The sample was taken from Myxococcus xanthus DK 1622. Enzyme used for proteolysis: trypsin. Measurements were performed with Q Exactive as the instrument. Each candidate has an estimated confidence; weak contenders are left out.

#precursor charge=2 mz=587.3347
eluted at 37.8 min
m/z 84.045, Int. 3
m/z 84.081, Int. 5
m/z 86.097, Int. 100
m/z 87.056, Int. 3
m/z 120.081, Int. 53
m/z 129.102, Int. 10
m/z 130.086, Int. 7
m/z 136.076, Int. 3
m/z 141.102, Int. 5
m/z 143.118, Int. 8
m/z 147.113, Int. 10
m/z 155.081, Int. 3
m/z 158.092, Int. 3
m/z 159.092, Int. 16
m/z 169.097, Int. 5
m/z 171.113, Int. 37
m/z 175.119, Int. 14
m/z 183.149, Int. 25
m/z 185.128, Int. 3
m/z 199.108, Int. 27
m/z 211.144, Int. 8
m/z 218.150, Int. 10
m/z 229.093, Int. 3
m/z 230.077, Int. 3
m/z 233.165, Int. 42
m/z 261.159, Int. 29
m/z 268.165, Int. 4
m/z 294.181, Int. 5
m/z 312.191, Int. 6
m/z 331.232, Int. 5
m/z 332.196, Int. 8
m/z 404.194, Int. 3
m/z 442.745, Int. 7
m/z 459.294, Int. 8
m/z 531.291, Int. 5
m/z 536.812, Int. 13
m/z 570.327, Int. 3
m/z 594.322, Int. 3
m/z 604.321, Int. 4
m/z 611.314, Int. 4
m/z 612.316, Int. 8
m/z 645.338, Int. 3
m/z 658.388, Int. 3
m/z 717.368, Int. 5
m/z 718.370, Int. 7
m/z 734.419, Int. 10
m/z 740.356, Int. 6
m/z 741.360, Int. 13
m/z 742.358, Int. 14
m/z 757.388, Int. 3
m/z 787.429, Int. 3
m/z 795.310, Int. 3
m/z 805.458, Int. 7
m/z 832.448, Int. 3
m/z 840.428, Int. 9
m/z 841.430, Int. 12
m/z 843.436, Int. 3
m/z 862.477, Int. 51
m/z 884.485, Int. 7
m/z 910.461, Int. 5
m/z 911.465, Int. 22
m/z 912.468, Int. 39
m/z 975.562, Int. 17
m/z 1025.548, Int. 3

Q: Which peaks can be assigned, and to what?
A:
imm(Q-17)	84.045
imm(K-17)	84.081
imm(L/I)	86.097
imm(F)	120.081
y1-18	129.102
y1-17	130.086
y1	147.113
a2	171.113
PI-28 internal	183.149
AL internal	185.128
b2	199.108
PI internal	211.144
y2	218.150
PIG internal	268.165
y6^2+	294.181
b3	312.191
y3	331.232
GAFQ internal	404.194
y5	459.294
y11^2+	536.812
y6-17	570.327
y7	734.419
y8	805.458
b9	843.436
y9	862.477
y10	975.562

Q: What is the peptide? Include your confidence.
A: TPIGAFQGALAK
Confidence: 0.99
Likely co-fragmented peptide: FLAVESTTFR (2+, m/z 585.81): y1 175.119, b2 261.159, b3 332.196, y5 611.314, y6 740.356, y8 910.461